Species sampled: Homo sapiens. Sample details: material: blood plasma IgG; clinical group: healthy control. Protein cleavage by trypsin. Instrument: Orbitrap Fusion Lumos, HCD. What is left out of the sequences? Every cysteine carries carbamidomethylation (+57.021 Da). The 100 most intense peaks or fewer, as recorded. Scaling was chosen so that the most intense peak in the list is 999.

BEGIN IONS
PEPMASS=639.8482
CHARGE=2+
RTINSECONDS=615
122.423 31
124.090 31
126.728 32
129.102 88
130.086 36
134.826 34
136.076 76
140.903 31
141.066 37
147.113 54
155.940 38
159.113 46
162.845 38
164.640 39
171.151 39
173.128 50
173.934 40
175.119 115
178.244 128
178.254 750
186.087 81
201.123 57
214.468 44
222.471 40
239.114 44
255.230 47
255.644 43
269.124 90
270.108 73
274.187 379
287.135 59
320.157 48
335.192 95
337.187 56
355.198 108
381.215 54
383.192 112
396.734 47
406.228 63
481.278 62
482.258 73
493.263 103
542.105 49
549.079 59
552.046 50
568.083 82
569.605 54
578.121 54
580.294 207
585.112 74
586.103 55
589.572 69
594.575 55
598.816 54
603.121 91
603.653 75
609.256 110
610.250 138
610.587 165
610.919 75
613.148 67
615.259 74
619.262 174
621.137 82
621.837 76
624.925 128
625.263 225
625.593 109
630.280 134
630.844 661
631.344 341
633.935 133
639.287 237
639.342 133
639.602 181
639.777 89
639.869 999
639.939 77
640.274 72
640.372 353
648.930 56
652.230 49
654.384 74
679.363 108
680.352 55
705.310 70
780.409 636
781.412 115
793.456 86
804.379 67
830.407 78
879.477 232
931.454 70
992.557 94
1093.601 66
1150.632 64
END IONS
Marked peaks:
147.113  y1
335.192  y3
406.228  y4
493.263  y5
580.294  y6
679.363  y7
780.409  y8
879.477  y9
992.557  y10
1093.601  y11
1150.632  y12
186.087  b2
287.135  b3
129.102  y1-H2O
130.086  y1-NH3
269.124  b3-H2O
270.108  b3-NH3
383.192  b4-NH3
481.278  b5-H2O
482.258  b5-NH3
630.844  precursor-H2O^2+
631.344  precursor-H2O^2+ M+1
781.412  y8 M+1
Possible peptides:
  QGTLVTVSSASTK, confident, 99%
Modified residues: none
Error: -0.7 ppm
Matched intensity: 31%
Precursor neutral mass: 1277.682 Da
Specificity: one end was not made by the enzyme
Order not fixed by the main ion series: S11-T12